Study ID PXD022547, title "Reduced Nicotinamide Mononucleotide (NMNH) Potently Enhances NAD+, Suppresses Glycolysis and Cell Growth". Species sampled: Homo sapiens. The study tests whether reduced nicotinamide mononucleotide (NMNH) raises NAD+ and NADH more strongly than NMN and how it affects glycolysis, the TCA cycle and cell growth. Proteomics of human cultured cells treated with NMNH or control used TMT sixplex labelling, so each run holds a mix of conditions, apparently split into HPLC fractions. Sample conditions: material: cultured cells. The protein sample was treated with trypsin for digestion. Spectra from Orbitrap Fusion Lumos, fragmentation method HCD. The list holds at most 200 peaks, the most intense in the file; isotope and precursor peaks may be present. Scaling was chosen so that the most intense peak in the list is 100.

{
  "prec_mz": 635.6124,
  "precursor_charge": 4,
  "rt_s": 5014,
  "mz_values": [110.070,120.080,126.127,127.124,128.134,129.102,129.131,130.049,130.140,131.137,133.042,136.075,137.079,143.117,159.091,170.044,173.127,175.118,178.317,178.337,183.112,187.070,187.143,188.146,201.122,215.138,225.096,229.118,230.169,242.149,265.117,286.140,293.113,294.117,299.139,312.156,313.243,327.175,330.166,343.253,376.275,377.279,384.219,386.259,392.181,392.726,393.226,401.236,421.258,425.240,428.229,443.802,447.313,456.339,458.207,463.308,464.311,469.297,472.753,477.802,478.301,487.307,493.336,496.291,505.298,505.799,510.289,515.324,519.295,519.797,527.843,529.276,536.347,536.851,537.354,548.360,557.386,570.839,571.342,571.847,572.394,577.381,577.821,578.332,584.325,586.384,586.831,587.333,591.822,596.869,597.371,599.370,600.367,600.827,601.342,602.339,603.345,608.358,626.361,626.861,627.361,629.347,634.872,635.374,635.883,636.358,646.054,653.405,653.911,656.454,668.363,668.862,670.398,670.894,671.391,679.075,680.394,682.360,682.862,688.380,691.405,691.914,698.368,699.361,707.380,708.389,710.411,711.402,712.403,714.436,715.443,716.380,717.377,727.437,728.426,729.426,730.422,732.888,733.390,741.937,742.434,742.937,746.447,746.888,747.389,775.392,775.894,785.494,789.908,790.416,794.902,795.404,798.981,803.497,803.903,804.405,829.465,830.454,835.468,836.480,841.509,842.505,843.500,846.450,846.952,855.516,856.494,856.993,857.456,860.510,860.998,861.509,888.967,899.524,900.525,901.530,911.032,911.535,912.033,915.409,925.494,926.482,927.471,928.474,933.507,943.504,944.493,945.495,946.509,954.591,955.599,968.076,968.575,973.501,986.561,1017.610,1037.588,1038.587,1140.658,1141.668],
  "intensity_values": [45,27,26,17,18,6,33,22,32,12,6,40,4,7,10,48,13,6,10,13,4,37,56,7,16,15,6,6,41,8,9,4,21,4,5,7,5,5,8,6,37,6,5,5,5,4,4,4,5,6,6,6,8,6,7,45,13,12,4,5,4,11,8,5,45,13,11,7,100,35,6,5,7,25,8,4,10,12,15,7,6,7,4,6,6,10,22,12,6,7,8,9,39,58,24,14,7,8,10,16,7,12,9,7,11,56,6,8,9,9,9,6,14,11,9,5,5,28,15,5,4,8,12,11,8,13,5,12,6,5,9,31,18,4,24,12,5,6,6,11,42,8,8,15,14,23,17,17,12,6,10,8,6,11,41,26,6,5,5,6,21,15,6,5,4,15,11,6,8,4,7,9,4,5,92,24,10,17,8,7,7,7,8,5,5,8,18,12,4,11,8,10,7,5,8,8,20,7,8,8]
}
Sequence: EK[+229.1629]DNIDITLQWLIQHSK[+229.1629] 99%
Modified residues: a TMT 6/10/11-plex tag on K2 and a TMT 6/10/11-plex tag on K17 | Monoisotopic mass: 2538.4212 Da | Mass error: -0.3 ppm | Explained intensity: 28% | Cleavages seen: 13 of 16 | Measured neutral mass: 2538.420 Da | Order taken from the database: E1-K2, D3-N4, L9-Q10
Fragment assignments:
| m/z | ion |
|---|---|
| 110.07 | H immonium |
| 463.31 | y2 |
| 230.17 | tag ion |
| 600.37 | y3 |
| 376.28 | y1 |
| 129.13 | reporter |
| 130.14 | reporter |
| 716.38 | b4 |
| 126.13 | reporter |
| 728.43 | y4 |
| 841.51 | y5 |
| 128.13 | reporter |
| 944.49 | b6 |
| 717.38 | b4 iso1 |
| 127.12 | reporter |
| 842.51 | y5 iso1 |
| 571.34 | y7^2 iso1 |
| 464.31 | y2 iso1 |
| 729.43 | y4 iso1 |
| 131.14 | reporter |
| 698.37 | b4-H2O |
| 587.33 | int. K[+229.1629]DN |
| 570.84 | y7^2 |
| 945.50 | b6 iso1 |
| 469.30 | b2-H2O |
| 711.40 | y4-NH3 |
| 487.31 | b2 |
| 741.94 | y10^2 |
| 954.59 | y6 |
| 159.09 | W immonium |
| 626.36 | y8-NH3^2 |
| 955.60 | y6 iso1 |
| 927.47 | b6-NH3 |
| 330.17 | int. DIT |
| 312.16 | int. DIT-H2O |
| 571.85 | y7^2 iso2 |
| 926.48 | b6-H2O |
| 428.23 | int. LQW |
| 829.47 | b5 |
| 712.40 | y4-NH3 iso1 |
| 584.33 | b3-H2O |
| 377.28 | y1 iso1 |
| 928.47 | b6-NH3 iso1 |
| 688.38 | a4 |
| 710.41 | y4-H2O |
| 477.80 | y6^2 |
| 421.26 | y5^2 |
| 529.28 | int. TLQW |
| 478.30 | y6^2 iso1 |
| 691.41 | y9^2 |
| 472.75 | b6^2 |